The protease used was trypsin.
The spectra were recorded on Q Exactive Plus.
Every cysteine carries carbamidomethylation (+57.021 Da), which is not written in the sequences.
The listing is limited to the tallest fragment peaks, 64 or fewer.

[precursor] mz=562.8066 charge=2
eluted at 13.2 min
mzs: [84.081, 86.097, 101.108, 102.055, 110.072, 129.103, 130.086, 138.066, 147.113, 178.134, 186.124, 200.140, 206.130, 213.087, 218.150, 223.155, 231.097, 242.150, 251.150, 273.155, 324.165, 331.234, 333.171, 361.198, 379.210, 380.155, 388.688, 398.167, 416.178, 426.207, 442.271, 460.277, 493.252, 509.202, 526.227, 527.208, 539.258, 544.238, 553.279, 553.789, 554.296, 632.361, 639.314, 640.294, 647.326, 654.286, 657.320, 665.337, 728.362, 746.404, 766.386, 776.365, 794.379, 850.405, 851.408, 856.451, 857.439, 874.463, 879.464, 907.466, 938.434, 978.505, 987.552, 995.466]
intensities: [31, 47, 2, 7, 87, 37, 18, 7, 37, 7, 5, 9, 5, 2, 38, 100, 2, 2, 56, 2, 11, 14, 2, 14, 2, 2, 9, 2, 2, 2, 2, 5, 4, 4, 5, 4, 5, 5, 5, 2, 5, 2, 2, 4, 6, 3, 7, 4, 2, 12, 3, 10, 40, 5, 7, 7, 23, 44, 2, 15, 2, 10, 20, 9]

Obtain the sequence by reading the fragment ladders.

Since the precursor at m/z 562.8066 has charge 2+, its neutral mass is 1123.599 Da.

The y series is read from the C-terminus and starts from water plus a proton (19.018):
y1 147.113: +128.095 = K
y2 218.150: +71.037 = A
y3 331.234: +113.084 = L/I
y4 460.277: +129.043 = E
y6 632.361: +172.084 = a gap that may be A + T (this step gives no order)
y7 746.404: +114.043 = N
y8 874.463: +128.059 = Q
y9 987.552: +113.089 = L/I
Whole peptide (MH+) minus the last y ion: 137.05 = H

Here is the b series, read from the N-terminus and starting from a proton (1.007):
b2 251.150: +250.143 = a gap that may be H + L/I (this step gives no order)
b3 379.210: +128.060 = Q
b4 493.252: +114.042 = N
b6 665.337: +172.085 = a gap that may be A + T (this step gives no order)
b7 794.379: +129.042 = E
b8 907.466: +113.087 = L/I
b9 978.505: +71.039 = A
From the final b ion to the full peptide (MH+, water subtracted): 128.09 = K

From these steps alone: HLQN[gap 172.085]ELAK. Read L as L or I.

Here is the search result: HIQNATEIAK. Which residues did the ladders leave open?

- AT: calculated 172.085, observed 172.085
Calculated mass 1123.599 Da; observed 1123.599 Da.

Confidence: 99%
Labelled peaks: immonium K-NH3 (84.081), immonium L/I (86.097), immonium K (101.108), immonium E (102.055), immonium H (110.072), y1-H2O (129.103), y1-NH3 (130.086), y1 (147.113), y2-H2O (200.140), internal TE-H2O (213.087), y2 (218.150), a2 (223.155), internal TE (231.097), internal IQ (242.150), b2 (251.150), b6-H2O²⁺ (324.165), y3 (331.234), b6²⁺ (333.171), b3-H2O (361.198), b3 (379.210), b7-H2O²⁺ (388.688), internal NATE (416.178), y4-H2O (442.271), y4 (460.277), b4 (493.252), prec-NH3²⁺ (554.296), y6 (632.361), b6-H2O (647.326), b6 (665.337), y7 (746.404), a7 (766.386), b7-H2O (776.365), b7 (794.379), y8-H2O (856.451), y8-NH3 (857.439), y8 (874.463), a8 (879.464), b8 (907.466), b9 (978.505), y9 (987.552)
Likely co-fragmented peptide: KGSPVDYSGGR/2 at m/z 561.78, with b2 (186.124), b3 (273.155), y5 (539.258), y6 (654.286), y8 (850.405)